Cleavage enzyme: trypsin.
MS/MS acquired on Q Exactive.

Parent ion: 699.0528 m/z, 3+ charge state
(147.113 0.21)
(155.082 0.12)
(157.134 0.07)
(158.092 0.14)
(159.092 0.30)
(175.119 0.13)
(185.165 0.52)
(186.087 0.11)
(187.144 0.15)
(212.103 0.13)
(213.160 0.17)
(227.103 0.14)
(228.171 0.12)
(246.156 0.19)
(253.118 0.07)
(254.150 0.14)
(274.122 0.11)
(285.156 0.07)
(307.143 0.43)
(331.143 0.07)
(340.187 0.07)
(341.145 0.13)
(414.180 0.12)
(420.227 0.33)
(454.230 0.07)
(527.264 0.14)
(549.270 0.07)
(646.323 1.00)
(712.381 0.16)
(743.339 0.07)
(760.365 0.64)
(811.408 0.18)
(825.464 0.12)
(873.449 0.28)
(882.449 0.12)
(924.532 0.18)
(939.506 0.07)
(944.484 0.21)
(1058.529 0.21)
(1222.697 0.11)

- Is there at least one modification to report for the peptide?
  Yes. Reportable: carbamidomethylation on C7 and carbamidomethylation on C18.

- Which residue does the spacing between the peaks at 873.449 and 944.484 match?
  That is a gap of 71.035, so it matches alanine (A) (residue mass 71.037).

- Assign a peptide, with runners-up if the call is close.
  LVKPGVC[Carbamidomethyl]LGLNAINPELC[Carbamidomethyl]K - 0.99

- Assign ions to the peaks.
  147.113 [y1] | 307.143 [y2] | 420.227 [y3] | 549.270 [y4] | 646.323 [y5] | 760.365 [y6] | 873.449 [y7] | 944.484 [y8] | 1058.529 [y9] | 213.160 [b2] | 924.532 [b9] | 1222.697 [b12] | 743.339 [y6-NH3] | 185.165 [a2] | 155.082 [internal PG] | 158.092 [internal NA-CO] | 186.087 [internal NA] | 212.103 [internal NP] | 227.103 [internal PE] | 228.171 [internal VK] | 254.150 [internal PGV] | 274.122 [internal C[Carbamidomethyl]L] | 285.156 [internal GLN] | 331.143 [internal C[Carbamidomethyl]LG] | 340.187 [internal PEL] | 341.145 [internal NPE] | 414.180 [internal PGVC[Carbamidomethyl]] | 454.230 [internal INPE] | 527.264 [internal PGVC[Carbamidomethyl]L]

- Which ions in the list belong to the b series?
  b2, b9 and b12.

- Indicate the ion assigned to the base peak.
  That's y5 at m/z 646.323, in other words the last 5 residues (PELCK), charge 1+.

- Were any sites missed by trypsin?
  No missed cleavages.